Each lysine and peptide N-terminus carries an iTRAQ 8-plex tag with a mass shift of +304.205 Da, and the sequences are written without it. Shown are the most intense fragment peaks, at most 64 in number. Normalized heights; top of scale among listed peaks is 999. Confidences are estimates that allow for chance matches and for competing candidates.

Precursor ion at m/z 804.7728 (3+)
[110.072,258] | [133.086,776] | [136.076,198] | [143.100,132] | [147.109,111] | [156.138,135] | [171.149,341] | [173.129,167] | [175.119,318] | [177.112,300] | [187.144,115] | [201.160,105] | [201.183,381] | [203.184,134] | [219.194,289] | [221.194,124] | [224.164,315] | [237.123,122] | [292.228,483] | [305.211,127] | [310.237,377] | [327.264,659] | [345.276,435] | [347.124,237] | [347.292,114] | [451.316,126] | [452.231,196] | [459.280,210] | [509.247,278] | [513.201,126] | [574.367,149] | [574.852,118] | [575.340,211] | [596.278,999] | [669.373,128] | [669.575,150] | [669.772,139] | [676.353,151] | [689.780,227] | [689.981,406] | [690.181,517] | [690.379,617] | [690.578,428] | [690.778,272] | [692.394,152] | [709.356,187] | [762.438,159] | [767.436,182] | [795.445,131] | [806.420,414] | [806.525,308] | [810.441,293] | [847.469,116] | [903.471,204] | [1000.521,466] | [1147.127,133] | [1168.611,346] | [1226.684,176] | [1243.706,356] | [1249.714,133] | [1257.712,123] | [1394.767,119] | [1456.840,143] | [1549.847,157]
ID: REEAPSLRPAPPPISGGGYR at M+1
Confidence: good
Other contenders: nothing close
PTMs: only the fixed ones
Chemical formula: C99[13C]7H171N32[15N]O31
Calculated mass: 2410.3024 Da
Intensity explained: 25%
Backbone bonds with an ion: 8 of 19
Source protein: Fibrinogen beta chain (FGB, P02675)
Position in protein: 53-72
Precursor neutral mass: 2411.297 Da (M+1 peak)
Stretches of unproven order: R1-R8, P9-A10, G16-Y19
Explained peaks:
[110.072,258] [unknown] | [133.086,776] [unknown] | [136.076,198] [imm Y] | [143.100,132] [unknown] | [147.109,111] [unknown] | [156.138,135] [unknown] | [171.149,341] [unknown] | [173.129,167] [unknown] | [175.119,318] [y1] | [177.112,300] [unknown] | [187.144,115] [unknown] | [201.160,105] [unknown] | [201.183,381] [unknown] | [203.184,134] [unknown] | [219.194,289] [unknown] | [221.194,124] [unknown] | [224.164,315] [unknown] | [237.123,122] [unknown] | [292.228,483] [unknown] | [305.211,127] [cleaved tag] | [310.237,377] [unknown] | [327.264,659] [unknown] | [345.276,435] [unknown] | [347.124,237] [unknown] | [347.292,114] [unknown] | [451.316,126] [unknown] | [452.231,196] [unknown] | [459.280,210] [unknown] | [509.247,278] [y5] | [513.201,126] [unknown] | [574.367,149] [unknown] | [574.852,118] [unknown] | [575.340,211] [unknown] | [596.278,999] [y6] | [669.373,128] [unknown] | [669.575,150] [unknown] | [669.772,139] [unknown] | [676.353,151] [unknown] | [689.780,227] [unknown] | [689.981,406] [unknown] | [690.181,517] [unknown] | [690.379,617] [unknown] | [690.578,428] [unknown] | [690.778,272] [unknown] | [692.394,152] [unknown] | [709.356,187] [y7] | [762.438,159] [unknown] | [767.436,182] [unknown] | [795.445,131] [unknown] | [806.420,414] [y8] | [806.525,308] [unknown] | [810.441,293] [unknown] | [847.469,116] [unknown] | [903.471,204] [y9] | [1000.521,466] [y10] | [1147.127,133] [unknown] | [1168.611,346] [y12] | [1226.684,176] [b8-NH3] | [1243.706,356] [b8] | [1249.714,133] [unknown] | [1257.712,123] [unknown] | [1394.767,119] [b10-NH3] | [1456.840,143] [unknown] | [1549.847,157] [unknown]

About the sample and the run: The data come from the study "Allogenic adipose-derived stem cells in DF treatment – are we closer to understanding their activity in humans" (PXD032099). Sample from Homo sapiens. The protein sample was treated with trypsin for digestion. Acquired on Q Exactive. The peak lists were processed by MaxQuant, which moves fragments of known charge to their 1+ m/z.